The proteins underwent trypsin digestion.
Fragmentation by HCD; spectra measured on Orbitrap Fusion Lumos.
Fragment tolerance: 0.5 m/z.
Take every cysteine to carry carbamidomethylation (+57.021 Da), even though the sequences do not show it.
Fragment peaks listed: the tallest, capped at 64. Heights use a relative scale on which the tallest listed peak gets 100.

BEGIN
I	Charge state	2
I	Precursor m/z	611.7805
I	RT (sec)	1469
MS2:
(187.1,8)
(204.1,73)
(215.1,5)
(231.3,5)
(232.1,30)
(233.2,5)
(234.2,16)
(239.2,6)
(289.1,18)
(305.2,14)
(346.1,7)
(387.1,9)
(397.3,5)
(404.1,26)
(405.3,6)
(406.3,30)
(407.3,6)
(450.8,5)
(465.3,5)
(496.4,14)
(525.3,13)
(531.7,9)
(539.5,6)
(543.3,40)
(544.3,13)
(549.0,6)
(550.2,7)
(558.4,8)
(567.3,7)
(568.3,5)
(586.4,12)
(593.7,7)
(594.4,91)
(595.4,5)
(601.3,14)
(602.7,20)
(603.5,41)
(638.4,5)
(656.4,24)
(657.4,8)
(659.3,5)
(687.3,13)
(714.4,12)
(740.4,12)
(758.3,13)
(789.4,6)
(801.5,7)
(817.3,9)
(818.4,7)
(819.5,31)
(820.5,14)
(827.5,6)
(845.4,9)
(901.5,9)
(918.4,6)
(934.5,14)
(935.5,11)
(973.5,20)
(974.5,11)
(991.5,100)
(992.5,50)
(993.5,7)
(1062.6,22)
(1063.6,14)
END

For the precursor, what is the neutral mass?
Evaluating 2 × (m/z − 1.00728) gives 1221.546 Da.

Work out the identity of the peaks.
234.2 y2 +SK, 305.2 y3 +A, 406.3 y4 +T, 543.3 y5 +H, 656.4 y6 +L, 819.5 y7 +Y, 934.5 y8 +D, 991.5 y9 +G, 496.4 y9++, 1062.6 y10 +A, 531.7 y10++, 232.1 b2 +CA, 289.1 b3 +G, 404.1 b4 +D, 567.3 b5 +Y, 817.3 b7 +LH, 918.4 b8 +T, 525.3 y5-H2O, 638.4 y6-H2O, 801.5 y7-H2O, 973.5 y9-H2O, 215.1 b2-NH3, 387.1 b4-NH3, 550.2 b5-NH3, 204.1 a2, 789.4 a7, 602.7 precursor-H2O++, 407.3 y4 13C, 544.3 y5 13C, 657.4 y6 13C, 820.5 y7 13C, 992.5 y9 13C, 1063.6 y10 13C

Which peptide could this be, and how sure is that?
CAGDYLHTASK (99%)

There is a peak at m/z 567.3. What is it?
The ion at m/z 567.3 is b5, corresponding to the first 5 residues (CAGDY), charge 1+.

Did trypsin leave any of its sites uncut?
No, none.

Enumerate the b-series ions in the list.
b2, b3, b4, b5, b7 and b8.

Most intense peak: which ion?
Ion: y9. m/z: 991.5. Corresponds to the last 9 residues (GDYLHTASK), charge 1+.